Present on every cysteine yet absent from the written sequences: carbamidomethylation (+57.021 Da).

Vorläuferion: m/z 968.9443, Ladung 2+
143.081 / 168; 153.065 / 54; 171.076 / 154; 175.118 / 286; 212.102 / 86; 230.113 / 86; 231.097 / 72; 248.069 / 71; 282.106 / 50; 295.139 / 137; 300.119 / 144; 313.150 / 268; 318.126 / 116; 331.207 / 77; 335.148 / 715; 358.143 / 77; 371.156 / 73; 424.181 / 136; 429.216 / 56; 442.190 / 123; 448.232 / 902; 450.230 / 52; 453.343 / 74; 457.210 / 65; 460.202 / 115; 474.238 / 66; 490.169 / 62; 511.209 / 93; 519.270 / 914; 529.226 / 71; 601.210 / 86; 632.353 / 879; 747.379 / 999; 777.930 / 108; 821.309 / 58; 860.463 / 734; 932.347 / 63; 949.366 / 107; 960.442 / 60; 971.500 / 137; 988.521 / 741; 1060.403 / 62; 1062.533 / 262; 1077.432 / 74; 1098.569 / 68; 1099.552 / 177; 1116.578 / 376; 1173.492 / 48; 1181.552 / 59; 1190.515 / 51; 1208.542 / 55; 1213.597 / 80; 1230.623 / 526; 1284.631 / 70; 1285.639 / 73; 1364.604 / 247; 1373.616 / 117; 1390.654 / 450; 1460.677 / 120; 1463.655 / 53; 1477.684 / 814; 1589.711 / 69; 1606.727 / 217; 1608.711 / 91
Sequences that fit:
1. AASTESCNQQLDLALCR, 99%
PTMs: only the fixed ones | Calculated mass: 1935.8779 Da | Precursor mass error: -2.0 ppm | Matched intensity: 80% | Bond coverage: 15 of 16 | Protein's organism: Homo sapiens | Neutral mass: 1935.874 Da | Residues the ladder does not order: none
Peak labels: b2 = 143.081 | y1 = 175.118 | b3-H2O = 212.102 | b3 = 230.113 | internal TE = 231.097 | internal SC = 248.069 | b4-H2O = 313.150 | y2-NH3 = 318.126 | y2 = 335.148 | b5-H2O = 442.190 | y3 = 448.232 | b5 = 460.202 | internal SCNQ = 490.169 | y4 = 519.270 | b6-H2O = 529.226 | y5 = 632.353 | y6 = 747.379 | b8 = 821.309 | y7 = 860.463 | b9-NH3 = 932.347 | b9 = 949.366 | y8-NH3 = 971.500 | y8 = 988.521 | b10-NH3 = 1060.403 | b10 = 1077.432 | y9-H2O = 1098.569 | y9-NH3 = 1099.552 | y9 = 1116.578 | b11 = 1190.515 | y10-NH3 = 1213.597 | y10 = 1230.623 | y11-NH3 = 1373.616 | y11 = 1390.654 | y12 = 1477.684 | y13-NH3 = 1589.711 | y13 = 1606.727

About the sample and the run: Derived from Homo sapiens. The sample: strain: K562; treatment: none (nuclear proteome); extract: nuclear extract, FASP digest; method: label-free, SAX fractionation; fraction: SAX pH 11. Fragmentation was done with HCD.